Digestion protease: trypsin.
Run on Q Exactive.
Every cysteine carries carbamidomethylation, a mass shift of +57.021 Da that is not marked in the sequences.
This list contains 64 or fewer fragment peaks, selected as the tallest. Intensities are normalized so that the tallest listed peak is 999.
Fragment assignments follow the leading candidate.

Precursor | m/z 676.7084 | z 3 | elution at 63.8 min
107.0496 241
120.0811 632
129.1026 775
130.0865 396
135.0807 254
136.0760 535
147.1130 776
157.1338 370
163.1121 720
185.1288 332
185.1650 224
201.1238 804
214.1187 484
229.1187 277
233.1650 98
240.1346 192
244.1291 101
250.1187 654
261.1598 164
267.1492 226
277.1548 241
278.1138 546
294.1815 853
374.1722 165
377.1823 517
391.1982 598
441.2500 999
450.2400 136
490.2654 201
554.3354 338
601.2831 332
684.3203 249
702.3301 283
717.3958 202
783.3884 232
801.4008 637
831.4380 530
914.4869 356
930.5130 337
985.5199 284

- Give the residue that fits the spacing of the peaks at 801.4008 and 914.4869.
  A difference of 113.0861 is observed; it matches leucine or isoleucine (L/I), residue mass 113.0841.

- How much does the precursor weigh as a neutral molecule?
  The calculation (m/z − 1.00728) × 3 returns 2027.103 Da.

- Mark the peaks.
  y1 (147.1130), y2 (294.1815), y3 (441.2500), y4 (554.3354), y5 (717.3958), y6 (831.4380), y7 (930.5130), b2 (229.1187), b5 (601.2831), b6 (702.3301), b7 (801.4008), b8 (914.4869), b9 (985.5199), y1-18 (129.1026), y1-17 (130.0865), y2-17 (277.1548), b6-18 (684.3203), b7-18 (783.3884), a2 (201.1238), internal-LA-28 (157.1338), internal-LA (185.1288), internal-VN (214.1187), internal-IF-28 (233.1650), internal-KD (244.1291), internal-NY-28 (250.1187), internal-IF (261.1598), internal-NY (278.1138), internal-VNY (377.1823), internal-NYI (391.1982), internal-LVNY (490.2654), imm F (120.0811), imm Y (136.0760)

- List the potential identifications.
  DLEKDTVLALVNYIFFK
How sure: near certain